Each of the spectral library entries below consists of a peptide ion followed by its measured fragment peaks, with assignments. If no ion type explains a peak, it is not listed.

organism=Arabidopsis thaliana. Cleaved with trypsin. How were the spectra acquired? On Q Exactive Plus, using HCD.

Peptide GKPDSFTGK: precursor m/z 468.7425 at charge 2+
120.0812;2 Imm-F
129.1023;100 y1-H2O
130.0862;3 y1-NH3
147.1129;5 y1
168.1123;1 b2-H2O
169.0971;9 b2-NH3
186.1237;13 b2
204.1338;6 y2
282.1080;3 int. PDS-H2O
287.1695;1 y3-H2O
300.1194;8 int. PDS
305.1816;11 y3
376.1844;7 y7 2+
447.1861;2 int. PDSF
452.2502;3 y4
521.2706;2 y5-H2O
539.2825;9 y5
548.2323;2 int. PDSFT
636.2981;1 y6-H2O
654.3082;8 y6
733.3479;3 b7
751.3616;20 y7
Probability correct: 99%

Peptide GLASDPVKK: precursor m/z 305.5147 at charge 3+
129.1021;81 y1-H2O
130.0862;15 y1-NH3
143.1177;100 a2
147.1126;22 y1
171.1126;11 b2
236.1677;13 y4 2+
257.1973;6 y2-H2O
275.2072;27 y2
300.1178;4 int. SDP
325.2224;8 int. PVK
337.1966;3 y6 2+
374.2751;6 y3
471.3284;44 y4
586.3530;6 y5
673.3867;8 y6
Probability correct: 99%

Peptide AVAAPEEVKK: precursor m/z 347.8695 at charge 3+
102.0553;8 Imm-E
129.1024;90 y1-H2O
130.0865;33 y1-NH3
143.1179;100 a2
147.1128;39 y1
171.1127;24 b2
275.2076;12 y2
356.1446;33 int. PEE
356.2044;6 y6-H2O 2+
358.1593;4 int. EEV
365.2108;44 y6 2+
374.2767;8 y3
455.2135;18 int. PEEV
485.3073;5 y4-H2O
503.3188;9 y4
614.3484;5 y5-H2O
632.3611;17 y5
729.4145;18 y6
Probability correct: 99%

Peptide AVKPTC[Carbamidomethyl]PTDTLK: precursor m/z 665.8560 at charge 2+
101.1077;1 Imm-K
129.1024;100 y1-H2O
130.0865;4 y1-NH3
133.0432;2 Imm-C(cam)
143.1180;11 a2
147.1128;7 y1
171.1129;5 b2
260.1967;2 y2
296.1246;1 int. PTD-H2O
314.1355;3 int. PTD
341.1281;6 int. PTC[Carbamidomethyl]-H2O
359.1385;5 int. PTC[Carbamidomethyl]
361.2442;4 y3
415.1825;3 int. PTDT
474.1626;2 int. C[Carbamidomethyl]PTD
476.2733;2 y4
516.7556;2 y9 2+
528.2667;2 int. PTDTL
571.7944;1 y10-H2O 2+
572.2928;1 y10-NH3 2+
580.8033;4 y10 2+
656.3674;3 y6-H2O
672.2656;5 int. PTC[Carbamidomethyl]PTD
674.3718;14 y6
817.3789;1 y7-NH3
834.4007;6 y7
917.4352;1 y8-H2O
935.4549;5 y8
1014.4908;4 y9-H2O
1032.5022;24 y9
1160.5900;2 y10
Probability correct: 99%